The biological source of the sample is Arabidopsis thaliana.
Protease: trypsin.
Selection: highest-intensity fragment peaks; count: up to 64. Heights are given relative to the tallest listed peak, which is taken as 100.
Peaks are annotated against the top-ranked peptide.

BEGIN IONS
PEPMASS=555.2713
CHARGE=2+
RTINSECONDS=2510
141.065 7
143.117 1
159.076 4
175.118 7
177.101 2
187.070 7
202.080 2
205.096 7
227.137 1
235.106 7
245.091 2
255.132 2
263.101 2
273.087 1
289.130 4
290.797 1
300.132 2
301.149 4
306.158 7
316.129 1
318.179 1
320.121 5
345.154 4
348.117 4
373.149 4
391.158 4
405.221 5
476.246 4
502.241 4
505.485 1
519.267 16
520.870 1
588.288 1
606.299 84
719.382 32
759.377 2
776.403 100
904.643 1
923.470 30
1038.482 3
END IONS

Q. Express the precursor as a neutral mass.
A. The m/z less the proton mass (1.00728), all multiplied by 2, is 1108.528 Da.

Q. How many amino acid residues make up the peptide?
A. Length: 10 residues.

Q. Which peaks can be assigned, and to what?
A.
y1+ 175.118
y2+ 306.158
y3+ 405.221
y4+ 519.267
y5+ 606.299
y6+ 719.382
y7+ 776.403
y8+ 923.470
b2+ 187.070
b4+ 391.158
y2-NH3+ 289.130
y4-NH3+ 502.241
y5-H2O+ 588.288
y7-NH3+ 759.377
b3-H2O+ 316.129
b4-H2O+ 373.149
a2+ 159.076
internal FG-CO 177.101
internal SN 202.080
internal FG 205.096
internal DF-CO 235.106
internal DF 263.101
internal SNV 301.149
internal FGL 318.179
internal DFG 320.121
internal NVM 345.154

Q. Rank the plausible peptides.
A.
- ADFGLSNVMR: 99%

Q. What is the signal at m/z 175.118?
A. m/z 175.118 is labelled y1+, which refers to the last residue (R), charge 1+.

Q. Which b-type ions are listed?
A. b2 and b4.

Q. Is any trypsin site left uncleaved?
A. There are none.